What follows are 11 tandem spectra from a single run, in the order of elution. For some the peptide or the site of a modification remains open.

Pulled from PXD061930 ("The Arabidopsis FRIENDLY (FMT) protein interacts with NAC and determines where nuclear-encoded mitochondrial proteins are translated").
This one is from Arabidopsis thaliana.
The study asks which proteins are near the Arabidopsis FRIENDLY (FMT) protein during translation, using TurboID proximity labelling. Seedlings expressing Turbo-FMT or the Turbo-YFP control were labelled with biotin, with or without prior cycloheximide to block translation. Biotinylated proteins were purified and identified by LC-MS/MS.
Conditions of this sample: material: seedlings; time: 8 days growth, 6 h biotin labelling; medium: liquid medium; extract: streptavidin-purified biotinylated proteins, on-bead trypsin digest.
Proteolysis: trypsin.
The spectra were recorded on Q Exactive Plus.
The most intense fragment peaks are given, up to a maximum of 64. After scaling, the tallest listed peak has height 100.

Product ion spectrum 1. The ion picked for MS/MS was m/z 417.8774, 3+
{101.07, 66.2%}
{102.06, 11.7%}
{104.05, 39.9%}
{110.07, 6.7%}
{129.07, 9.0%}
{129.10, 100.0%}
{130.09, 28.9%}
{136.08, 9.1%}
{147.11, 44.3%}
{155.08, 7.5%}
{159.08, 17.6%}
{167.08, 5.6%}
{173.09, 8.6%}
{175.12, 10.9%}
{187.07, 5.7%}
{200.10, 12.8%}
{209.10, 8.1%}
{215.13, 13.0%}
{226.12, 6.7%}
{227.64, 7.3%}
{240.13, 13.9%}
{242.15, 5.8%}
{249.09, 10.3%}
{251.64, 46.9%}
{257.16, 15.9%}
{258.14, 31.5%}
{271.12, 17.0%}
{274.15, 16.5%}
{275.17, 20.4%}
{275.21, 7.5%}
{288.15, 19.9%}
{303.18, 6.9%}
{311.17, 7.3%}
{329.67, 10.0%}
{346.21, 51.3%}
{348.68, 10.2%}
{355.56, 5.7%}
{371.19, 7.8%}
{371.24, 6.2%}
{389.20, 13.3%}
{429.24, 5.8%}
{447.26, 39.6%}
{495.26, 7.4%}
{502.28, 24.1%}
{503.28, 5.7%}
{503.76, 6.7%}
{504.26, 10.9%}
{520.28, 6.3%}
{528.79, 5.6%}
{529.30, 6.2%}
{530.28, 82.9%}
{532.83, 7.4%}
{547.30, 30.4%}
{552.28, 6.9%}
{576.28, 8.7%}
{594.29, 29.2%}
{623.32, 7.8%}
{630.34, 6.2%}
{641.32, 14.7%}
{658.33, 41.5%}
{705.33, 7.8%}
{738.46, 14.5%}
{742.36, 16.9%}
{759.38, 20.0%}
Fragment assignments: 147.11 [y(1) +K] | 275.17 [y(2) +Q] | 346.21 [y(3) +A] | 447.26 [y(4) +T] | 594.29 [y(5) +M[Oxidation]] | 288.15 [b(2) +MR] | 209.10 [b(3)++ +E] | 530.28 [b(4) +L] | 658.33 [b(5) +Q] | 329.67 [b(5)++] | 129.10 [y(1)-H2O] | 130.09 [y(1)-NH3] | 257.16 [y(2)-H2O] | 258.14 [y(2)-NH3] | 429.24 [y(4)-H2O] | 215.13 [y(4)-H2O++] | 576.28 [y(5)-H2O] | 705.33 [y(6)-NH3] | 552.28 [y(9)-NH3++] | 271.12 [b(2)-NH3] | 389.20 [a(3)] | 502.28 [a(4)] | 630.34 [a(5)] | 155.08 [internal TA-H2O] | 173.09 [internal TA] | 200.10 [internal AQ] | 242.15 [internal LQ] | 249.09 [internal M[Oxidation]T] | 371.19 [internal ELQ] | 101.07 [imm Q] | 102.06 [imm E] | 104.05 [imm M]
Candidate sequences:
- MRELQM[Oxidation]TAQK | 0.99

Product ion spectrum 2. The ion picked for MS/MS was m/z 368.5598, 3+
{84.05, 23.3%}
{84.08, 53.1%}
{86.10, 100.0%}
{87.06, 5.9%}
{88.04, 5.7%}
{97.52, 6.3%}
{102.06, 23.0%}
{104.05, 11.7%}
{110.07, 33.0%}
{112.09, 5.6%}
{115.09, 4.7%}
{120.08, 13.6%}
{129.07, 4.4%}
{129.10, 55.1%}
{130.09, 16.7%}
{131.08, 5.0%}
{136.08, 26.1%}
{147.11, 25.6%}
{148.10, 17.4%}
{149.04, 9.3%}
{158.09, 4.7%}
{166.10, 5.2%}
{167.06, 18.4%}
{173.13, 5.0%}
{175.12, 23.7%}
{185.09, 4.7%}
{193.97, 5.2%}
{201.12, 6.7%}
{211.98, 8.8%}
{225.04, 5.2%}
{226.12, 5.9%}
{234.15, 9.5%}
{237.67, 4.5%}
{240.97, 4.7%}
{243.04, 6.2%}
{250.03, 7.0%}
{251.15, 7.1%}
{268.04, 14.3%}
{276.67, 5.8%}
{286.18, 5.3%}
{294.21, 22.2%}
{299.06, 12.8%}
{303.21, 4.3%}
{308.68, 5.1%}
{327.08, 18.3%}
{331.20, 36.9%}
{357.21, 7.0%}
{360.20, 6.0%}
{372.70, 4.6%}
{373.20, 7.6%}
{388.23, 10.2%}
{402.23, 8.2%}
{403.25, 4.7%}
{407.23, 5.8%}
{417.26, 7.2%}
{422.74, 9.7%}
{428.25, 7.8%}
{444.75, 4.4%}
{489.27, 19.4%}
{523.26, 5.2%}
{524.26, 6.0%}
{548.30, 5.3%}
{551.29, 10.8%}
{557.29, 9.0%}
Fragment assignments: no assignments
Candidate sequences: no reliable match

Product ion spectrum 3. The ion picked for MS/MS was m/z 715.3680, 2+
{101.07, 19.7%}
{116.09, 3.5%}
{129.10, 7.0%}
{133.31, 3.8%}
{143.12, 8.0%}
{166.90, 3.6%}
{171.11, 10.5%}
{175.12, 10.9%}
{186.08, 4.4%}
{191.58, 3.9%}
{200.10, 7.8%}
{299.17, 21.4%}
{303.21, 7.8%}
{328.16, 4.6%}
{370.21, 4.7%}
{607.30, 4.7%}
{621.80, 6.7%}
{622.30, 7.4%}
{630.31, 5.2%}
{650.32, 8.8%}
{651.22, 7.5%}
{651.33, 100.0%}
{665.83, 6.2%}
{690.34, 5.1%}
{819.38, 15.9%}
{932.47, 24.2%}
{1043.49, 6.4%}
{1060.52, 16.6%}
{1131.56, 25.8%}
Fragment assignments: 175.12 [y(1) +R] | 303.21 [y(2) +K] | 690.34 [y(5) +EEE] | 819.38 [y(6) +E] | 932.47 [y(7) +I] | 1060.52 [y(8) +Q] | 1131.56 [y(9) +A] | 630.31 [y(10)++ +Q] | 665.83 [y(11)++ +A] | 171.11 [b(2) +VA] | 299.17 [b(3) +Q] | 370.21 [b(4) +A] | 1043.49 [y(8)-NH3] | 621.80 [y(10)-NH3++] | 143.12 [a(2)] | 200.10 [internal AQ] | 328.16 [internal QAQ] | 101.07 [imm Q]
Candidate sequences:
- VAQAQIEEEEKR | 0.99

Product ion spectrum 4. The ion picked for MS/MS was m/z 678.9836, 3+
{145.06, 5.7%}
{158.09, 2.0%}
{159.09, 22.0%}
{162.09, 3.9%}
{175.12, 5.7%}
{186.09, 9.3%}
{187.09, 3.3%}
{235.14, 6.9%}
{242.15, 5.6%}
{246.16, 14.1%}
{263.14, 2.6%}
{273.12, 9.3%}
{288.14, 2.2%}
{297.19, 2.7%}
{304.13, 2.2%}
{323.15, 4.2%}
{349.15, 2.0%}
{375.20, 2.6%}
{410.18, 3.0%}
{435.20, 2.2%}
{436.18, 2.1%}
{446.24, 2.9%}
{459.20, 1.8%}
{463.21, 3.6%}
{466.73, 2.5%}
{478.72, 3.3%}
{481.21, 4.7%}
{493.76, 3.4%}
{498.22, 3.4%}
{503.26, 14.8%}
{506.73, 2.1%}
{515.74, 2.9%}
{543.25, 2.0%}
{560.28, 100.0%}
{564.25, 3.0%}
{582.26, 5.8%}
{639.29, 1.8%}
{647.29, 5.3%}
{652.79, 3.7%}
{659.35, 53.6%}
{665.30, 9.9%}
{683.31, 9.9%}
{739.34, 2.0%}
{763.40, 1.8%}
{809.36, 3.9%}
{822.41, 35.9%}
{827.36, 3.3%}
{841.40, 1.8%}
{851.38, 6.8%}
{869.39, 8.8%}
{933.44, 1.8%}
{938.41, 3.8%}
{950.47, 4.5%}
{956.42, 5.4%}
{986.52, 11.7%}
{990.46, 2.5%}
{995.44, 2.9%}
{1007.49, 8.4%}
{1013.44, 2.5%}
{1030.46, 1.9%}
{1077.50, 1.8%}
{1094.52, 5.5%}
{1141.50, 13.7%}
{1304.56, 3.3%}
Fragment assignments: 175.12 [y(1) +R] | 560.28 [y(5)] | 659.35 [y(6) +V] | 822.41 [y(7) +Y] | 186.09 [b(2) +AN] | 543.25 [y(5)-NH3] | 158.09 [a(2)] | 235.14 [internal YV-CO] | 263.14 [internal YV]
Candidate sequences:
- ANEMYKFMTPYVSSNPR | 0.25

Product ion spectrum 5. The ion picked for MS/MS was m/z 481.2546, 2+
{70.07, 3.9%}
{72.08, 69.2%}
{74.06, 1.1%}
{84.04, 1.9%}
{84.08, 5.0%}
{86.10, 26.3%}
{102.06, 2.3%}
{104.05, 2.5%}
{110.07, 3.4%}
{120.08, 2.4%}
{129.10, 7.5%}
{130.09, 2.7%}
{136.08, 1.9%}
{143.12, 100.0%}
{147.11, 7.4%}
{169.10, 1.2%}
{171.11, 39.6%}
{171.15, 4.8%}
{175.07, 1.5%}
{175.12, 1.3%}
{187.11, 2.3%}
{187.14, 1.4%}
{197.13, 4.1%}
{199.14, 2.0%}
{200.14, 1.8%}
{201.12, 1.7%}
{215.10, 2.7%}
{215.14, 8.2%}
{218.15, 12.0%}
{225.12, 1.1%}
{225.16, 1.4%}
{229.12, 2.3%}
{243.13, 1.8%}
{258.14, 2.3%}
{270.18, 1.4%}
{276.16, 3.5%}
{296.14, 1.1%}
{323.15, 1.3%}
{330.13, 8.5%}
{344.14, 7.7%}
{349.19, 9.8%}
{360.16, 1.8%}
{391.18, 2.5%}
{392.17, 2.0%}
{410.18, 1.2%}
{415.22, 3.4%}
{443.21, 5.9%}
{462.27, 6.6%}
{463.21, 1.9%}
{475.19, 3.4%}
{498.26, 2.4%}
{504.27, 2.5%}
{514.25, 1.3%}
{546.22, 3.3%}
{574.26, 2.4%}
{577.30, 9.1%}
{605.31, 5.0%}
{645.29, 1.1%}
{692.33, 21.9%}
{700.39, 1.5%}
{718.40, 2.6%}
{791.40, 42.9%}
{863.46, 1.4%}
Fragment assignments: 147.11 [y(1) +K] | 218.15 [y(2) +A] | 349.19 [y(3) +M] | 462.27 [y(4) +L] | 577.30 [y(5) +D] | 692.33 [y(6) +D] | 791.40 [y(7) +V] | 171.11 [b(2) +AV] | 270.18 [b(3) +V] | 129.10 [y(1)-H2O] | 130.09 [y(1)-NH3] | 200.14 [y(2)-H2O] | 201.12 [y(2)-NH3] | 143.12 [a(2)] | 171.15 [internal VV-CO] | 187.11 [internal VD-CO] | 199.14 [internal VV] | 215.10 [internal VD] | 229.12 [internal DL] | 330.13 [internal VDD] | 344.14 [internal DDL] | 360.16 [internal DLM] | 443.21 [internal VDDL] | 475.19 [internal DDLM] | 72.08 [imm V] | 84.08 [imm K-NH3] | 86.10 [imm L/I] | 104.05 [imm M]
Candidate sequences:
- AVVDDLMAK | 0.99

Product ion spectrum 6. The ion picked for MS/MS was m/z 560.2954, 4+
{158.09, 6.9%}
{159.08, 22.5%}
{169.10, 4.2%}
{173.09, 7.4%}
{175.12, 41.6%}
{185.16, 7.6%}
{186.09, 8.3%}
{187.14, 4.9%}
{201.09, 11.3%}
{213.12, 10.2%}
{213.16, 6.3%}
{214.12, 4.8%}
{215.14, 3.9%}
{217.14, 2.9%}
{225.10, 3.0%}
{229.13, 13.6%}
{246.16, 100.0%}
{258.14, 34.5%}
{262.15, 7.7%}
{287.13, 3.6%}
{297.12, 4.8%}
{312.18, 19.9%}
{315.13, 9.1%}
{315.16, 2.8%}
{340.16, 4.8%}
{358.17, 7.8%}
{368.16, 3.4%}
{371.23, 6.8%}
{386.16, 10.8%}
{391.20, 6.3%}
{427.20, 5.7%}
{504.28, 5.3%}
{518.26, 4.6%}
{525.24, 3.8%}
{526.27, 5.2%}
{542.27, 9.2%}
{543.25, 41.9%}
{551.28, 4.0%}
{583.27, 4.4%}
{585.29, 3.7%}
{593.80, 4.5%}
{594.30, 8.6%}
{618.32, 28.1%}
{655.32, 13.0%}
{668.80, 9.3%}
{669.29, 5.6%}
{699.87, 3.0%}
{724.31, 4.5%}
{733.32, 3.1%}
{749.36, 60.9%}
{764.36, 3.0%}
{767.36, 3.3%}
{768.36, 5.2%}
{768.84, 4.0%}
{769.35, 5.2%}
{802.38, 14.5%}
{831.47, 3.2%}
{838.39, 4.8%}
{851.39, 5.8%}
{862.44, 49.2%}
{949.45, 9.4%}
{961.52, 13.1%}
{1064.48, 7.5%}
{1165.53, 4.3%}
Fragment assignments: no assignments
Candidate sequences: unidentified
Seems to contain ions of: AAAEGNTDFFEVDHR, charge 3, m/z 560.25; its peaks: 175.12 [y(1)] | 214.12 [b(3)] | 312.18 [y(2)] | 427.20 [y(3)] | 526.27 [y(4)] | 655.32 [y(5)] | 802.38 [y(6)] | 1064.48 [y(8)] | 1165.53 [y(9)]

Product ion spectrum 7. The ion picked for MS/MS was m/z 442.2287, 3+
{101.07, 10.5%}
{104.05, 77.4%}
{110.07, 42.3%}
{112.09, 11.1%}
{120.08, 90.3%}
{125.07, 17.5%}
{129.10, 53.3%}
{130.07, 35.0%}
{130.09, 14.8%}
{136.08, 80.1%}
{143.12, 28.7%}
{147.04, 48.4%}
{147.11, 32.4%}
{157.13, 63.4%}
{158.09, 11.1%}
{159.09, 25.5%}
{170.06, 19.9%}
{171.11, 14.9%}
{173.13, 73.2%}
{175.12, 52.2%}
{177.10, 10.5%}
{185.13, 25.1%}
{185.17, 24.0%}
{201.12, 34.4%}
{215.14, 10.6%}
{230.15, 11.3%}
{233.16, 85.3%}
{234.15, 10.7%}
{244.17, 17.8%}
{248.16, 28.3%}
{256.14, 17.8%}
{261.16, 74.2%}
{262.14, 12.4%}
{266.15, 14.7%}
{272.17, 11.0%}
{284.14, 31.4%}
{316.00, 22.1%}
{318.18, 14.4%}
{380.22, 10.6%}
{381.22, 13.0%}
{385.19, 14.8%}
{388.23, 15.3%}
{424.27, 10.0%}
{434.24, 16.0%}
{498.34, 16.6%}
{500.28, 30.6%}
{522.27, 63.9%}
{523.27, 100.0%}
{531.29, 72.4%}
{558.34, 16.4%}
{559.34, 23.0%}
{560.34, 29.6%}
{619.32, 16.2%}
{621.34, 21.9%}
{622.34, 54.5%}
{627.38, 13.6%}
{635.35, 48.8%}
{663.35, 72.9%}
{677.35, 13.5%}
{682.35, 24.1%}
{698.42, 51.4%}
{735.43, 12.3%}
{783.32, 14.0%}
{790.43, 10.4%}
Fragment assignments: 147.11 [y(1) +K] | 248.16 [y(2) +T] | 434.24 [y(3) +W] | 531.29 [y(4) +P] | 266.15 [y(4)++] | 500.28 [b(4)] | 663.35 [b(5) +Y] | 129.10 [y(1)-H2O] | 130.09 [y(1)-NH3] | 230.15 [y(2)-H2O] | 635.35 [a(5)] | 385.19 [internal PWT] | 104.05 [imm M] | 112.09 [imm R-NH3] | 136.08 [imm Y] | 159.09 [imm W]
Candidate sequences:
- IRETYMPWTK | 0.95

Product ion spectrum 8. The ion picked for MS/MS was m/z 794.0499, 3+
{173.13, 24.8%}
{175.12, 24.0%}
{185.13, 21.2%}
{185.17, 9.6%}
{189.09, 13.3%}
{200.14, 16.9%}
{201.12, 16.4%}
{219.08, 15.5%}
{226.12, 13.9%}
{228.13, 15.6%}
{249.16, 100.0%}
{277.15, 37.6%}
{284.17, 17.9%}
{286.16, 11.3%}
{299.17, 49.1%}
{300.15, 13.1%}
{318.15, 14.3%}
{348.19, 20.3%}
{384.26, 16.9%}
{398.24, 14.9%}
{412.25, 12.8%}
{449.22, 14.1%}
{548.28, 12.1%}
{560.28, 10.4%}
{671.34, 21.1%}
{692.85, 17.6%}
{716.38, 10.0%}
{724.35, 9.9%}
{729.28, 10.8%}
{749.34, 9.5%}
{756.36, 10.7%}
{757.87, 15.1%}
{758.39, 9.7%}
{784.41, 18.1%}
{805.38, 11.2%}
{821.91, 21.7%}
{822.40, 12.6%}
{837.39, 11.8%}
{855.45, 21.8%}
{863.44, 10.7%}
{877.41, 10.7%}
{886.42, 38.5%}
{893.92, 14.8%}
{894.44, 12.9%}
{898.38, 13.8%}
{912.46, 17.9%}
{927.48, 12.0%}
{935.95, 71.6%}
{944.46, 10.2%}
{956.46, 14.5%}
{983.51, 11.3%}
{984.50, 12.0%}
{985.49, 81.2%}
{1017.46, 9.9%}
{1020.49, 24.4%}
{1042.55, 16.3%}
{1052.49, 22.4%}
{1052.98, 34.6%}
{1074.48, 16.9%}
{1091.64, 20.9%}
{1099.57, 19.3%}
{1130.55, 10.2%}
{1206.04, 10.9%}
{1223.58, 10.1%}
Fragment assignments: 284.17 [y(2) +HK] | 671.34 [y(5) +MQQ] | 784.41 [y(6) +I] | 855.45 [y(7) +A] | 912.46 [y(8) +G] | 983.51 [y(9) +A] | 1130.55 [y(10) +M[Oxidation]] | 837.39 [y(15)++] | 893.92 [y(16)++ +L] | 1052.49 [y(19)++ +AM[Oxidation]V] | 277.15 [b(2) +YL] | 348.19 [b(3) +A] | 805.38 [y(15)-CH4SO++] | 1020.49 [y(19)-CH4SO++] | 249.16 [a(2)] | 318.15 [internal AM[Oxidation]V]
Candidate sequences:
- YLAM[Oxidation]VLYHAGDM[Oxidation]AGAIMQQHK | 0.99

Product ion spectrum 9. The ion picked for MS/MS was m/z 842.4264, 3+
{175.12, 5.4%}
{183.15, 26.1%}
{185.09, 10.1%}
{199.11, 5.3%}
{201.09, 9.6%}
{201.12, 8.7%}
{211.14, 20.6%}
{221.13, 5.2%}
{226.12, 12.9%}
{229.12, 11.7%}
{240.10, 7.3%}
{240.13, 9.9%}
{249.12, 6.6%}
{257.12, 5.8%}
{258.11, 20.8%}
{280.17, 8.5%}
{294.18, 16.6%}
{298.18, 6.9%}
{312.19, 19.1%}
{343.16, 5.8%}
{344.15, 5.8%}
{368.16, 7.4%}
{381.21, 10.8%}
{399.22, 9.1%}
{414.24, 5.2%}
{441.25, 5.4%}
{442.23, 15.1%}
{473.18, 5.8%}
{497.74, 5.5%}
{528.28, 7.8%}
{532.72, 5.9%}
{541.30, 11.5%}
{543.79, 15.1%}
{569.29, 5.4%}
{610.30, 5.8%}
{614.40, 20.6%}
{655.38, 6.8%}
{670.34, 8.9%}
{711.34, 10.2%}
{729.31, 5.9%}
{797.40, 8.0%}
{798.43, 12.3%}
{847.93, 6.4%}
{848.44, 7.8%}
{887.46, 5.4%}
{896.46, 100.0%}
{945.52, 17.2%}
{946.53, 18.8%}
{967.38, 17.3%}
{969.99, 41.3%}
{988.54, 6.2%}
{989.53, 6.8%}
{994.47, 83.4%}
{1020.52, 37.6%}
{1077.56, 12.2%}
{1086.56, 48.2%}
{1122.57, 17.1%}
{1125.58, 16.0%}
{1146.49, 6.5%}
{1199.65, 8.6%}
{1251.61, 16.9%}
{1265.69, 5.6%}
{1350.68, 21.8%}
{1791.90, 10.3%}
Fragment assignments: no assignments
Candidate sequences: no peptide assigned

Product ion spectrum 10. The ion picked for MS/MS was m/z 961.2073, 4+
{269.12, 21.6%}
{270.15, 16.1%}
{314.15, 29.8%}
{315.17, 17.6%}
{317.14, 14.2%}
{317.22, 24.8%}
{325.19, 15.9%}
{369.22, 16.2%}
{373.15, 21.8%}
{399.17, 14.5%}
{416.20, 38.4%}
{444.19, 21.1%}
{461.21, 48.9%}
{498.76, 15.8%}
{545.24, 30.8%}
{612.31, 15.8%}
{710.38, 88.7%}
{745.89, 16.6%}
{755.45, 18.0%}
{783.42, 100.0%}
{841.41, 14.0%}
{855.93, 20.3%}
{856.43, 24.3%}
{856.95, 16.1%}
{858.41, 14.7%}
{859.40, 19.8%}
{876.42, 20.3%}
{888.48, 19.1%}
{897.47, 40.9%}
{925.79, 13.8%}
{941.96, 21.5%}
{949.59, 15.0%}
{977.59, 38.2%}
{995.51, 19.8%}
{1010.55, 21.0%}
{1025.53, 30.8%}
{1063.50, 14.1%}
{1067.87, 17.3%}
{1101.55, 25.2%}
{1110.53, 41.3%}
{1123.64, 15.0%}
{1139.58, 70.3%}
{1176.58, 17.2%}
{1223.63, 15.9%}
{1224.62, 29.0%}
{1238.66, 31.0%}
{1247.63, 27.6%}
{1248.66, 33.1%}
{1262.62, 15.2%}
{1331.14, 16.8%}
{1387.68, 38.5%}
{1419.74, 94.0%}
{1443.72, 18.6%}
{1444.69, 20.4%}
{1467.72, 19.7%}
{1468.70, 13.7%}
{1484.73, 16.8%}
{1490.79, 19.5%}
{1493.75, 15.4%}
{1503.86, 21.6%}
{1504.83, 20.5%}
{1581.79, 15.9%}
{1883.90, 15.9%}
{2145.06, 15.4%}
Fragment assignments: no assignments
Candidate sequences: no confident match

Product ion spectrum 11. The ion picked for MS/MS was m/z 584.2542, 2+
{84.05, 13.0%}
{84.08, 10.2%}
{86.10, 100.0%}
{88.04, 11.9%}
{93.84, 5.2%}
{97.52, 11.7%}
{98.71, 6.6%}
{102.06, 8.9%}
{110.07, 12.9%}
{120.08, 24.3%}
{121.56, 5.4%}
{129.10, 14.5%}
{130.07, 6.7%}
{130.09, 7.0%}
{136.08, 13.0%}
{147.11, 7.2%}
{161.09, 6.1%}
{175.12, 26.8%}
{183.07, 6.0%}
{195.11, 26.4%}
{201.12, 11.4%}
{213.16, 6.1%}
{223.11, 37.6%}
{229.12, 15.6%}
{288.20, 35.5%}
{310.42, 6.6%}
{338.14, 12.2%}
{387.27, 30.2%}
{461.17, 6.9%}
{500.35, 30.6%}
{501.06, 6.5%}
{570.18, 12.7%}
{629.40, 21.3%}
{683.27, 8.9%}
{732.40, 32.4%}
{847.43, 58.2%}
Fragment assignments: no assignments
Candidate sequences: no confident match